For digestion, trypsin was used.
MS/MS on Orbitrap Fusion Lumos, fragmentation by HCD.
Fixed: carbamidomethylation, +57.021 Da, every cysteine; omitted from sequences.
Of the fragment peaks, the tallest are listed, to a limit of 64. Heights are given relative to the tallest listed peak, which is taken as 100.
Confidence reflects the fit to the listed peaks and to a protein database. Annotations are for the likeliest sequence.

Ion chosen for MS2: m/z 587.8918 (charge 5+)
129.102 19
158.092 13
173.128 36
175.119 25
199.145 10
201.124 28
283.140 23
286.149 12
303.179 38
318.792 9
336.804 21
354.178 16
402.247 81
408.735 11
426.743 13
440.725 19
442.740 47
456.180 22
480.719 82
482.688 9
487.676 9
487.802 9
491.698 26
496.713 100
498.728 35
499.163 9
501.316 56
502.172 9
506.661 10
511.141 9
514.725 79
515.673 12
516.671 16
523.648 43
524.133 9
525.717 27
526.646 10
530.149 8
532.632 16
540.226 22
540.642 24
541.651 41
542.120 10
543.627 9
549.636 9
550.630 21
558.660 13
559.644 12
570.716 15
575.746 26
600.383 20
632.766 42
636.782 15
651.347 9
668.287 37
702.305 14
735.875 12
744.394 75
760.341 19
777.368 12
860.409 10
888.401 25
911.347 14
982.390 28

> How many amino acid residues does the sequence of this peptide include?
Residues: 27.

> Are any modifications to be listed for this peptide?
Yes - oxidation on M2.

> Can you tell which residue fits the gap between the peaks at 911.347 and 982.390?
The two peaks differ by 71.043; this matches alanine (A), residue mass 71.037.

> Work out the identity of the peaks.
158.092 → y1-NH3
175.119 → y1
283.140 → internal PAN
286.149 → y3-NH3
303.179 → y3
354.178 → internal APAN
402.247 → y4
456.180 → b7++
482.688 → b8-H2O++
491.698 → b8++
501.316 → y5
540.226 → b9++
575.746 → b10++
600.383 → y6
632.766 → b11++
651.347 → y12++
668.287 → b12++
735.875 → y14-NH3++
744.394 → y14++
911.347 → b7
982.390 → b8

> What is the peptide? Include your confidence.
TM[Oxidation]HCHLDAPANAISVCRDAAQVVVAGR (98%)

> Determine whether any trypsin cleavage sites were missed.
1 (after R17).